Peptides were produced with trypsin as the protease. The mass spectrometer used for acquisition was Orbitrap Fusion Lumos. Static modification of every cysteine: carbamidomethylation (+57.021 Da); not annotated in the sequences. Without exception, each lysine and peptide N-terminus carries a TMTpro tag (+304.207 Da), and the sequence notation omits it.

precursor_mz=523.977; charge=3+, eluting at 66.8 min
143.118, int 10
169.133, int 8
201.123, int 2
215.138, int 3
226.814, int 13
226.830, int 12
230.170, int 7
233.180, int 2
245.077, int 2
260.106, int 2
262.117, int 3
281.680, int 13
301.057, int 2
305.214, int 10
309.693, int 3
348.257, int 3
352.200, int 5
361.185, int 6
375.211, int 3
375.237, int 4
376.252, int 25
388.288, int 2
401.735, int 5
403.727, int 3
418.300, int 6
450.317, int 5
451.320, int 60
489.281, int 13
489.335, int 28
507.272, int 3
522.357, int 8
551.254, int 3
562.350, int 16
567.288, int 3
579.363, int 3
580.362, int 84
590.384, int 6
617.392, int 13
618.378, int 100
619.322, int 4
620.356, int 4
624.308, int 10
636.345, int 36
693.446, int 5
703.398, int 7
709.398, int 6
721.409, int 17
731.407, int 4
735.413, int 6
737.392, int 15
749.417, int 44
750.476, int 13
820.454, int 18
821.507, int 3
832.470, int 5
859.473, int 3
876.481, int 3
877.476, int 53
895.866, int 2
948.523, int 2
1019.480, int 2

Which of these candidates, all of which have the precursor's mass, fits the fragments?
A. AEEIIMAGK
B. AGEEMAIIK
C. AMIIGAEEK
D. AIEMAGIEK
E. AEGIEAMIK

The answer is D.

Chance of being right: 99%
Assigned peaks:
internal MAG: 260.106
y2-H2O^2+: 281.680
whole tag: 305.214
a1: 348.257
b1: 376.252
y1: 451.320
b2: 489.335
y2-H2O: 562.350
y2: 580.362
a3: 590.384
b3: 618.378
y3: 693.446
b4-H2O: 731.407
b4: 749.417
b5: 820.454
y5: 821.507
b6-H2O: 859.473
b6: 877.476